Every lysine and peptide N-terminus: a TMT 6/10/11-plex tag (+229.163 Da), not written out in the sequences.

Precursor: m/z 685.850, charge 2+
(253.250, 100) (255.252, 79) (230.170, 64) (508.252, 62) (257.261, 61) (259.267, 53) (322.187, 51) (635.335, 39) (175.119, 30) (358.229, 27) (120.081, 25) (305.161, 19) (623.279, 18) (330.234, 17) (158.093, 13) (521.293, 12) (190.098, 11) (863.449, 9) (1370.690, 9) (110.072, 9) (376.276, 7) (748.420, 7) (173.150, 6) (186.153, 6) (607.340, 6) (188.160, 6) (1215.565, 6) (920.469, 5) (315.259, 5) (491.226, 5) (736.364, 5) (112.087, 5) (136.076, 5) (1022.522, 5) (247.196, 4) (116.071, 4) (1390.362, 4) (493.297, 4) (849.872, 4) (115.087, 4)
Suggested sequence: QYNLN(deam)GEFR (confidence 99%)
Modified residues: deamidation on N5 | Monoisotopic mass: 1369.6829 Da | Explained intensity: 54% | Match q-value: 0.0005
Peak annotations: immonium R-NH3 at 112.087; immonium F at 120.081; immonium Y at 136.076; y1-NH3 at 158.093; y1 at 175.119; whole tag at 230.170; y2-NH3 at 305.161; y2 at 322.187; a1 at 330.234; b1 at 358.229; y4-NH3 at 491.226; a2 at 493.297; y4 at 508.252; b2 at 521.293; a3 at 607.340; y5 at 623.279; b3 at 635.335; y6 at 736.364; b4 at 748.420; b5 at 863.449; b6 at 920.469; p at 1370.690

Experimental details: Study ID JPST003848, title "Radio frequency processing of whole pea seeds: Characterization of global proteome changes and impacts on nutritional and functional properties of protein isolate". Sample from Lathyrus oleraceus subsp. oleraceus. Proteins were proteolysed with trypsin. What were the spectra measured on? Q Exactive.